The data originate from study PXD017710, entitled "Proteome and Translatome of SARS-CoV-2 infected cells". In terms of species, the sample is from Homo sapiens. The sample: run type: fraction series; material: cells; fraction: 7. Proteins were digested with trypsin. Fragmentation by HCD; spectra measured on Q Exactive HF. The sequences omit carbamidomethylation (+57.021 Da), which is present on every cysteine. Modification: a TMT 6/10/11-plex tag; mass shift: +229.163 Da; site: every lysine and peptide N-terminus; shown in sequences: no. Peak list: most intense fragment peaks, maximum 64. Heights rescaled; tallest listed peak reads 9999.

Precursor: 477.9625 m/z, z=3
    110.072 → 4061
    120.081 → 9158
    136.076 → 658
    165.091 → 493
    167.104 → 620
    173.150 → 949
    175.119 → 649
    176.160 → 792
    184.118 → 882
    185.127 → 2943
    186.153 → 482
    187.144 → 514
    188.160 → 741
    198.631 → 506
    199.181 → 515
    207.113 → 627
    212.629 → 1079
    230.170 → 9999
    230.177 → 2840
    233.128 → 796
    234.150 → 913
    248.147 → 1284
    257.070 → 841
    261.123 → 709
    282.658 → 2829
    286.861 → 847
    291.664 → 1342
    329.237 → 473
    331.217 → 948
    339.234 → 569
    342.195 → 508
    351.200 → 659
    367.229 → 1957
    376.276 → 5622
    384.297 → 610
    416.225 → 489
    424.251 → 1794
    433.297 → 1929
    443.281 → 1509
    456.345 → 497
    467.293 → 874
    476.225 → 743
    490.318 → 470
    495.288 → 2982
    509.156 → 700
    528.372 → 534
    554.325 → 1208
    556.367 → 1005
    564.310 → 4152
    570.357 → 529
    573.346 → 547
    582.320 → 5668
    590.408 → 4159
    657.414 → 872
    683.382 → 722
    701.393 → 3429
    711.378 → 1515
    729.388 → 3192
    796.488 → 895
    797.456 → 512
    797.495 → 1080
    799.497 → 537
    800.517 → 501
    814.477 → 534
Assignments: {"230.170": "tag ion", "120.081": "imm F", "582.320": "b4", "376.276": "y1", "590.408": "y3", "564.310": "b4-H2O", "110.072": "imm H", "701.393": "a5", "729.388": "b5", "495.288": "b3", "282.658": "b4-H2O++", "367.229": "b1", "424.251": "b2", "711.378": "b5-H2O", "291.664": "b4++", "248.147": "b3++", "554.325": "a4", "212.629": "b2++", "184.118": "b1++", "467.293": "a3", "339.234": "a1"}
Candidates:
1. HGASFIITK (prob. 99%)
Mods: only the fixed ones; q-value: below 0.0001; Protein: NBAS subunit of NRZ tethering complex (NBAS, A2RRP1); Location: 46-54; Taxon: Homo sapiens; Observed mass: 1430.866 Da